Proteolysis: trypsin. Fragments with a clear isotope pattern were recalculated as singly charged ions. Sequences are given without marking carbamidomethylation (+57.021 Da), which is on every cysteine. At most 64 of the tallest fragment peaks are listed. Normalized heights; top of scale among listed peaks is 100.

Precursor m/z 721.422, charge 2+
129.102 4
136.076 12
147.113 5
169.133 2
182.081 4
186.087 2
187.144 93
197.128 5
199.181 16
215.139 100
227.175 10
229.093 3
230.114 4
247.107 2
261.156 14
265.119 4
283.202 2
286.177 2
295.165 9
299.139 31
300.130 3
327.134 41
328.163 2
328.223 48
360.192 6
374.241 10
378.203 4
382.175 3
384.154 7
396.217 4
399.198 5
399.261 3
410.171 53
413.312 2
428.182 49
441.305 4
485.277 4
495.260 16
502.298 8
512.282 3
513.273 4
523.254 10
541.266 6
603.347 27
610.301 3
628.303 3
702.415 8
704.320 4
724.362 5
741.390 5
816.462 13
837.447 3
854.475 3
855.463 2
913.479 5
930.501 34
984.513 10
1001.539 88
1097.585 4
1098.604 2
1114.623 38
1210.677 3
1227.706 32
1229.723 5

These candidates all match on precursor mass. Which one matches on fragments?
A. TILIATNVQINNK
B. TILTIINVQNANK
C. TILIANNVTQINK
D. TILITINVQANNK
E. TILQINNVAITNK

Candidate C, TILIANNVTQINK.

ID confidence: 99%
Peak annotations: {"147.113": "y1", "261.156": "y2", "374.241": "y3", "502.298": "y4", "603.347": "y5", "702.415": "y6", "816.462": "y7", "930.501": "y8", "1001.539": "y9", "1114.623": "y10", "1227.706": "y11", "215.139": "b2", "328.223": "b3", "441.305": "b4", "129.102": "y1-H2O", "485.277": "y4-NH3", "913.479": "y8-NH3", "984.513": "y9-NH3", "1210.677": "y11-NH3", "197.128": "b2-H2O", "187.144": "a2", "413.312": "a4", "186.087": "int. AN", "199.181": "int. IL-CO", "227.175": "int. IL", "229.093": "int. NN", "230.114": "int. TQ", "300.130": "int. ANN", "328.163": "int. NNV", "399.198": "int. ANNV"}